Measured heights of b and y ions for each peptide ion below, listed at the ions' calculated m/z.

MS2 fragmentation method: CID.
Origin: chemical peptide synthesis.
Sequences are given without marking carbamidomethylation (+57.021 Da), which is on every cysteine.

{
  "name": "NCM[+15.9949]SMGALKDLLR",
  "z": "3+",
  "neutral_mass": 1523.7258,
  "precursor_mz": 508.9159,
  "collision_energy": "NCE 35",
  "peakList": [
  {"mz": 175.12, "intensity": 2, "ion": "y1"},
  {"mz": 201.15, "intensity": 1, "ion": "y3^2+"},
  {"mz": 275.08, "intensity": 12, "ion": "b2"},
  {"mz": 288.20, "intensity": 2, "ion": "y2"},
  {"mz": 322.71, "intensity": 4, "ion": "y5^2+"},
  {"mz": 379.25, "intensity": 5, "ion": "y6^2+"},
  {"mz": 401.29, "intensity": 7, "ion": "y3"},
  {"mz": 414.77, "intensity": 4, "ion": "y7^2+"},
  {"mz": 422.12, "intensity": 4, "ion": "b3"},
  {"mz": 443.28, "intensity": 22, "ion": "y8^2+"},
  {"mz": 509.15, "intensity": 1, "ion": "b4"},
  {"mz": 516.31, "intensity": 12, "ion": "y4"},
  {"mz": 552.32, "intensity": 56, "ion": "y10^2+"},
  {"mz": 562.73, "intensity": 4, "ion": "b10^2+"},
  {"mz": 619.27, "intensity": 1, "ion": "b11^2+"},
  {"mz": 625.83, "intensity": 100, "ion": "y11^2+"},
  {"mz": 640.19, "intensity": 3, "ion": "b5"},
  {"mz": 644.41, "intensity": 5, "ion": "y5"},
  {"mz": 675.81, "intensity": 1, "ion": "b12^2+"},
  {"mz": 697.21, "intensity": 3, "ion": "b6"},
  {"mz": 705.85, "intensity": 17, "ion": "y12^2+"},
  {"mz": 757.49, "intensity": 2, "ion": "y6"},
  {"mz": 768.25, "intensity": 1, "ion": "b7"},
  {"mz": 828.53, "intensity": 1, "ion": "y7"},
  {"mz": 881.33, "intensity": 2, "ion": "b8"},
  {"mz": 885.55, "intensity": 1, "ion": "y8"},
  {"mz": 1016.59, "intensity": 1, "ion": "y9"},
  {"mz": 1124.45, "intensity": 1, "ion": "b10"}
]
}

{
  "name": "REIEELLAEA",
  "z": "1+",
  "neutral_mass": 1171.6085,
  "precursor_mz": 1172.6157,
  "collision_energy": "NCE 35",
  "peakList": [
  {"mz": 399.24, "intensity": 1, "ion": "b3"},
  {"mz": 516.30, "intensity": 1, "ion": "y5"},
  {"mz": 528.28, "intensity": 28, "ion": "b4"},
  {"mz": 645.35, "intensity": 1, "ion": "y6"},
  {"mz": 657.32, "intensity": 31, "ion": "b5"},
  {"mz": 770.40, "intensity": 7, "ion": "b6"},
  {"mz": 774.39, "intensity": 1, "ion": "y7"},
  {"mz": 883.49, "intensity": 17, "ion": "b7"},
  {"mz": 887.47, "intensity": 1, "ion": "y8"},
  {"mz": 954.53, "intensity": 21, "ion": "b8"},
  {"mz": 1016.51, "intensity": 1, "ion": "y9"},
  {"mz": 1083.57, "intensity": 100, "ion": "b9"}
]
}

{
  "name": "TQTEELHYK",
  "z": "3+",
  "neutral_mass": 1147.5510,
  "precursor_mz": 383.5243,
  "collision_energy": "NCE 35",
  "peakList": [
  {"mz": 147.11, "intensity": 1, "ion": "y1"},
  {"mz": 224.12, "intensity": 2, "ion": "y3^2+"},
  {"mz": 230.11, "intensity": 15, "ion": "b2"},
  {"mz": 280.66, "intensity": 16, "ion": "y4^2+"},
  {"mz": 310.18, "intensity": 4, "ion": "y2"},
  {"mz": 331.16, "intensity": 1, "ion": "b3"},
  {"mz": 345.18, "intensity": 2, "ion": "y5^2+"},
  {"mz": 409.71, "intensity": 3, "ion": "y6^2+"},
  {"mz": 420.20, "intensity": 1, "ion": "b7^2+"},
  {"mz": 447.24, "intensity": 4, "ion": "y3"},
  {"mz": 460.20, "intensity": 100, "ion": "b4"},
  {"mz": 460.23, "intensity": 100, "ion": "y7^2+"},
  {"mz": 501.73, "intensity": 2, "ion": "b8^2+"},
  {"mz": 524.26, "intensity": 3, "ion": "y8^2+"},
  {"mz": 560.32, "intensity": 2, "ion": "y4"},
  {"mz": 589.25, "intensity": 2, "ion": "b5"},
  {"mz": 689.36, "intensity": 5, "ion": "y5"},
  {"mz": 702.33, "intensity": 1, "ion": "b6"},
  {"mz": 818.40, "intensity": 1, "ion": "y6"},
  {"mz": 839.39, "intensity": 1, "ion": "b7"}
]
}

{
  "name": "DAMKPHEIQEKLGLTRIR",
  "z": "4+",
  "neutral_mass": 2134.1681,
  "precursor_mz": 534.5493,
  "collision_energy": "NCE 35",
  "peakList": [
  {"mz": 175.12, "intensity": 3, "ion": "y1"},
  {"mz": 182.46, "intensity": 1, "ion": "y4^3+"},
  {"mz": 187.07, "intensity": 3, "ion": "b2"},
  {"mz": 220.15, "intensity": 1, "ion": "y5^3+"},
  {"mz": 222.66, "intensity": 1, "ion": "y3^2+"},
  {"mz": 223.61, "intensity": 1, "ion": "b4^2+"},
  {"mz": 227.44, "intensity": 1, "ion": "b6^3+"},
  {"mz": 239.16, "intensity": 1, "ion": "y6^3+"},
  {"mz": 270.46, "intensity": 1, "ion": "b7^3+"},
  {"mz": 272.13, "intensity": 1, "ion": "b5^2+"},
  {"mz": 273.18, "intensity": 2, "ion": "y4^2+"},
  {"mz": 288.20, "intensity": 2, "ion": "y2"},
  {"mz": 308.15, "intensity": 1, "ion": "b8^3+"},
  {"mz": 318.11, "intensity": 2, "ion": "b3"},
  {"mz": 319.55, "intensity": 1, "ion": "y8^3+"},
  {"mz": 329.72, "intensity": 1, "ion": "y5^2+"},
  {"mz": 340.66, "intensity": 3, "ion": "b6^2+"},
  {"mz": 358.23, "intensity": 3, "ion": "y6^2+"},
  {"mz": 362.56, "intensity": 1, "ion": "y9^3+"},
  {"mz": 393.85, "intensity": 1, "ion": "b10^3+"},
  {"mz": 414.77, "intensity": 5, "ion": "y7^2+"},
  {"mz": 436.55, "intensity": 1, "ion": "b11^3+"},
  {"mz": 446.21, "intensity": 1, "ion": "b4"},
  {"mz": 461.73, "intensity": 6, "ion": "b8^2+"},
  {"mz": 474.25, "intensity": 3, "ion": "b12^3+"},
  {"mz": 478.82, "intensity": 17, "ion": "y8^2+"},
  {"mz": 493.25, "intensity": 2, "ion": "b13^3+"},
  {"mz": 525.76, "intensity": 4, "ion": "b9^2+"},
  {"mz": 543.26, "intensity": 18, "ion": "b5"},
  {"mz": 543.34, "intensity": 18, "ion": "y9^2+"},
  {"mz": 545.35, "intensity": 2, "ion": "y4"},
  {"mz": 564.63, "intensity": 100, "ion": "b15^3+"},
  {"mz": 590.28, "intensity": 5, "ion": "b10^2+"},
  {"mz": 607.37, "intensity": 92, "ion": "y10^2+"},
  {"mz": 616.66, "intensity": 4, "ion": "b16^3+"},
  {"mz": 654.32, "intensity": 4, "ion": "b11^2+"},
  {"mz": 654.36, "intensity": 4, "ion": "b17^3+"},
  {"mz": 658.44, "intensity": 3, "ion": "y5"},
  {"mz": 663.91, "intensity": 23, "ion": "y11^2+"},
  {"mz": 680.32, "intensity": 9, "ion": "b6"},
  {"mz": 710.87, "intensity": 1, "ion": "b12^2+"},
  {"mz": 715.46, "intensity": 3, "ion": "y6"},
  {"mz": 728.44, "intensity": 32, "ion": "y12^2+"},
  {"mz": 739.38, "intensity": 1, "ion": "b13^2+"},
  {"mz": 796.97, "intensity": 10, "ion": "y13^2+"},
  {"mz": 809.36, "intensity": 6, "ion": "b7"},
  {"mz": 828.54, "intensity": 1, "ion": "y7"},
  {"mz": 845.49, "intensity": 26, "ion": "y14^2+"},
  {"mz": 846.44, "intensity": 8, "ion": "b15^2+"},
  {"mz": 909.54, "intensity": 1, "ion": "y15^2+"},
  {"mz": 922.45, "intensity": 1, "ion": "b8"},
  {"mz": 924.49, "intensity": 1, "ion": "b16^2+"},
  {"mz": 956.64, "intensity": 1, "ion": "y8"},
  {"mz": 981.04, "intensity": 1, "ion": "b17^2+"},
  {"mz": 1010.58, "intensity": 1, "ion": "y17^2+"},
  {"mz": 1050.50, "intensity": 1, "ion": "b9"},
  {"mz": 1085.68, "intensity": 1, "ion": "y9"},
  {"mz": 1179.55, "intensity": 1, "ion": "b10"},
  {"mz": 1213.74, "intensity": 1, "ion": "y10"},
  {"mz": 1307.64, "intensity": 1, "ion": "b11"},
  {"mz": 1420.73, "intensity": 1, "ion": "b12"}
]
}